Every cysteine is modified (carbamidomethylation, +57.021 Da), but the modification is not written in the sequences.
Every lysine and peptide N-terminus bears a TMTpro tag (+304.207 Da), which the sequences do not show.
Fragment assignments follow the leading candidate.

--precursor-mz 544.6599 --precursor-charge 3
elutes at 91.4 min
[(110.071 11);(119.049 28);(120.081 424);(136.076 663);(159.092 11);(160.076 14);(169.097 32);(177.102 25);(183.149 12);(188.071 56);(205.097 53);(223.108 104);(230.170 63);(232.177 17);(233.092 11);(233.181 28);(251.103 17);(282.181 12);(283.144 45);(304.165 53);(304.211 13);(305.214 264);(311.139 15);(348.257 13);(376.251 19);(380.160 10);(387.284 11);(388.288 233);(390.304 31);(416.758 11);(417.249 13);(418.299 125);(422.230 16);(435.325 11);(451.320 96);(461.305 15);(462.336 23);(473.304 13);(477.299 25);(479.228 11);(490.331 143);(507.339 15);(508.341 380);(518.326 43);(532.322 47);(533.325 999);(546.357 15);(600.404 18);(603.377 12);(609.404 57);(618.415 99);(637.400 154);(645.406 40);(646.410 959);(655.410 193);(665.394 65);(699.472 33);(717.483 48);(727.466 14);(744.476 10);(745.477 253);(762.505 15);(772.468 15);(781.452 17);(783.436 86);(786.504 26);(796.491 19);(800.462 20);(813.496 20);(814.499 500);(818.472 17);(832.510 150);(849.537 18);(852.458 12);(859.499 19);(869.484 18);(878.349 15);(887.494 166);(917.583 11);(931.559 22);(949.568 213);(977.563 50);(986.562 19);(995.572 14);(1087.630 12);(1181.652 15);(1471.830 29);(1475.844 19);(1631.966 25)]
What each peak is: no ion series assigned
Rank 1: none found
Observed mass: 1630.958 Da

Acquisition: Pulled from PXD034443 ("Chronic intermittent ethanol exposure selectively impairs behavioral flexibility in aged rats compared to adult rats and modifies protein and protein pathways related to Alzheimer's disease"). The sample derives from Rattus norvegicus. Experimental condition: material: hippocampus; time: young adult (8 weeks old at start); tmt mix: ethanol gavage and water gavage rats; fraction: 20. Cleavage enzyme: trypsin. Acquired on Q Exactive HF.